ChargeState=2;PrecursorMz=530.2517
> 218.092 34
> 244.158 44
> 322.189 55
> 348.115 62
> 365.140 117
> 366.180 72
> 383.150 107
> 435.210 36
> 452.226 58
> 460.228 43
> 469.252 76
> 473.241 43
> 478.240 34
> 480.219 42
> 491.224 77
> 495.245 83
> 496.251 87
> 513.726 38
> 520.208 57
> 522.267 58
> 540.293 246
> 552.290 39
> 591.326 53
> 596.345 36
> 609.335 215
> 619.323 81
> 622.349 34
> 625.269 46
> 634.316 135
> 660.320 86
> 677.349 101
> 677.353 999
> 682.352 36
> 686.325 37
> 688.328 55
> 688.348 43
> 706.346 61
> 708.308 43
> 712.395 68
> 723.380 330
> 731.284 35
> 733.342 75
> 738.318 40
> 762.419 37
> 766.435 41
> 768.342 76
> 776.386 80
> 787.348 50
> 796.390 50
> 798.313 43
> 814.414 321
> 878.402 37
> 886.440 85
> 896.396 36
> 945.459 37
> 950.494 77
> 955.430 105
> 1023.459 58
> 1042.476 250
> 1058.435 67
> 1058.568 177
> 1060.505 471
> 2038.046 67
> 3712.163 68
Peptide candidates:
  NMHHAFFR (confidence 0.99)
Elemental formula: C48H66N16O10S
Calculated monoisotopic mass: 1058.4869 Da
Mass error: +1.9 ppm
Matched intensity: 36%
Backbone bonds with an ion: 6 of 7
Assigned peaks:
> 218.092 34 (a2)
> 244.158 44 (unassigned)
> 322.189 55 (y2)
> 348.115 62 (unassigned)
> 365.140 117 (b3-H2O)
> 366.180 72 (int. AFF)
> 383.150 107 (b3)
> 435.210 36 (unassigned)
> 452.226 58 (y3-NH3)
> 460.228 43 (unassigned)
> 469.252 76 (y3)
> 473.241 43 (unassigned)
> 478.240 34 (unassigned)
> 480.219 42 (unassigned)
> 491.224 77 (unassigned)
> 495.245 83 (unassigned)
> 496.251 87 (unassigned)
> 513.726 38 (unassigned)
> 520.208 57 (b4)
> 522.267 58 (unassigned)
> 540.293 246 (y4)
> 552.290 39 (unassigned)
> 591.326 53 (unassigned)
> 596.345 36 (unassigned)
> 609.335 215 (unassigned)
> 619.323 81 (unassigned)
> 622.349 34 (unassigned)
> 625.269 46 (unassigned)
> 634.316 135 (unassigned)
> 660.320 86 (y5-NH3)
> 677.349 101 (unassigned)
> 677.353 999 (y5)
> 682.352 36 (unassigned)
> 686.325 37 (unassigned)
> 688.328 55 (unassigned)
> 688.348 43 (unassigned)
> 706.346 61 (unassigned)
> 708.308 43 (unassigned)
> 712.395 68 (unassigned)
> 723.380 330 (unassigned)
> 731.284 35 (unassigned)
> 733.342 75 (unassigned)
> 738.318 40 (b6)
> 762.419 37 (unassigned)
> 766.435 41 (unassigned)
> 768.342 76 (unassigned)
> 776.386 80 (unassigned)
> 787.348 50 (unassigned)
> 796.390 50 (unassigned)
> 798.313 43 (unassigned)
> 814.414 321 (y6)
> 878.402 37 (unassigned)
> 886.440 85 (unassigned)
> 896.396 36 (unassigned)
> 945.459 37 (y7)
> 950.494 77 (unassigned)
> 955.430 105 (unassigned)
> 1023.459 58 (unassigned)
> 1042.476 250 (unassigned)
> 1058.435 67 (unassigned)
> 1058.568 177 (unassigned)
> 1060.505 471 (unassigned)
> 2038.046 67 (unassigned)
> 3712.163 68 (unassigned)

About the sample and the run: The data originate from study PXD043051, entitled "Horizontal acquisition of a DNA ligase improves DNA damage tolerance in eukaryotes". Sample origin: Adineta vaga. Sample conditions: material: whole animal soluble protein extract. Protease for the digest: trypsin. Measurements were performed with timsTOF Pro as the instrument.